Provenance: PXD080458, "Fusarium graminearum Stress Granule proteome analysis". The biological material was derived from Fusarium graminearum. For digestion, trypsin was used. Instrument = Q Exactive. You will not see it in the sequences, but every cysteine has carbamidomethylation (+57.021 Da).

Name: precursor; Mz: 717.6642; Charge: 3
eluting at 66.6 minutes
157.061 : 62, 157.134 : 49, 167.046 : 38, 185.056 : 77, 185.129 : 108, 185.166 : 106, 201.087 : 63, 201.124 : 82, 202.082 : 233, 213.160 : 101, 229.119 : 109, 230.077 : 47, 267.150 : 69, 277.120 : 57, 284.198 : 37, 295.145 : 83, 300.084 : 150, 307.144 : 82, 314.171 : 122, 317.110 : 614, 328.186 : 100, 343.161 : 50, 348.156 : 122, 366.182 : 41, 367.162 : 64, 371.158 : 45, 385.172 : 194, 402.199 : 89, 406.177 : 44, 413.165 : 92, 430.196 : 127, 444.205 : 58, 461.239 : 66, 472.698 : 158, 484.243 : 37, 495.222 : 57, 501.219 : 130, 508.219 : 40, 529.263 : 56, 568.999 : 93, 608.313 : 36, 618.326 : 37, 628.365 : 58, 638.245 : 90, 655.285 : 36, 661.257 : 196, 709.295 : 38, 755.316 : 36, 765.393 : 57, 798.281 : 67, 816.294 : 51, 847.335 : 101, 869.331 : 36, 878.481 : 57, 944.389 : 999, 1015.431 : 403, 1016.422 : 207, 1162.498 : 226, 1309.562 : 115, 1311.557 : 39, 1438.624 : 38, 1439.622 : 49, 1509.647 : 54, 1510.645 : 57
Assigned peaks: 307.144 y2 +CK | 444.205 y3 +H | 501.219 y4 +G | 661.257 y5 +C | 847.335 y6 +W | 944.389 y7 +P | 472.698 y7(2+) | 1015.431 y8 +A | 508.219 y8(2+) | 1162.498 y9 +F | 1309.562 y10 +F | 655.285 y10(2+) | 1438.624 y11 +E | 1509.647 y12 +A | 755.316 y12(2+) | 202.082 b2 +SN | 317.110 b3 +D | 430.196 b4 +L | 529.263 b5 +V | 185.056 b2-NH3 | 300.084 b3-NH3 | 413.165 b4-NH3 | 402.199 a4 | 157.134 int. LA-CO | 185.129 int. LA | 185.166 int. LV-CO | 201.087 int. AE | 201.124 int. DL-CO | 213.160 int. LV | 229.119 int. DL | 230.077 int. ND | 267.150 int. FF-CO | 277.120 int. EF | 284.198 int. VLA | 295.145 int. FF | 314.171 int. LAE | 328.186 int. DLV | 343.161 int. NDL | 348.156 int. AEF | 366.182 int. FFA | 461.239 int. LAEF | 495.222 int. AEFF | 798.281 int. PWCGHC | 1439.622 y11+i | 1510.645 y12+i
Rank 1: SNDLVLAEFFAPWCGHCK
Est. probability: 0.99
Molecular formula: C97H139N25O27S2
Theoretical neutral mass: 2149.9714 Da
Bonds covered: 15 of 17
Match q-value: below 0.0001
Measured neutral mass: 2149.971 Da